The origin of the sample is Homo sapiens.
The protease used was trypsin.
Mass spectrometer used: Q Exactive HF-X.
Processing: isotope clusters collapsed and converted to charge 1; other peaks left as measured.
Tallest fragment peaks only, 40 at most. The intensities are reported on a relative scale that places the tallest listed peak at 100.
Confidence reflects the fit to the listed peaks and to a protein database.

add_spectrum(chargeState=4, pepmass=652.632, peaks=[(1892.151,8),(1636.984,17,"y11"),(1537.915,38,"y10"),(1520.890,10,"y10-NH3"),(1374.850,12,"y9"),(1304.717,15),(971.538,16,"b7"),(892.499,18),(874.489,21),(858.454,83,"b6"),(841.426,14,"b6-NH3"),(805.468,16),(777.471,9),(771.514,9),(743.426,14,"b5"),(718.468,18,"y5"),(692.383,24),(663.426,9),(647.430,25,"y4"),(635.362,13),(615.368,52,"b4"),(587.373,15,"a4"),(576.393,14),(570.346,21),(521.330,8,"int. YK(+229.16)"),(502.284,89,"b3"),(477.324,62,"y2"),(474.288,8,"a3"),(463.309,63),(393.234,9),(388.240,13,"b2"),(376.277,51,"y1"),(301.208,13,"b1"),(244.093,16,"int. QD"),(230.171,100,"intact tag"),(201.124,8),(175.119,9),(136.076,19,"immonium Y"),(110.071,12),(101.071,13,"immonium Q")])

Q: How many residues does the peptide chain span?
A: The peptide is 18 residues long.

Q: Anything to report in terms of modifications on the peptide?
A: Affirmative: a TMT 6/10/11-plex tag on the N-terminus, a TMT 6/10/11-plex tag on K10 and a TMT 6/10/11-plex tag on K18.

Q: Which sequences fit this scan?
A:
1. (+229.16)-ASNLQDLVYK(+229.16)NGQAGITK(+229.16), high

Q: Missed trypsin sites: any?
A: Cleavage did not occur after K10; the total is 1.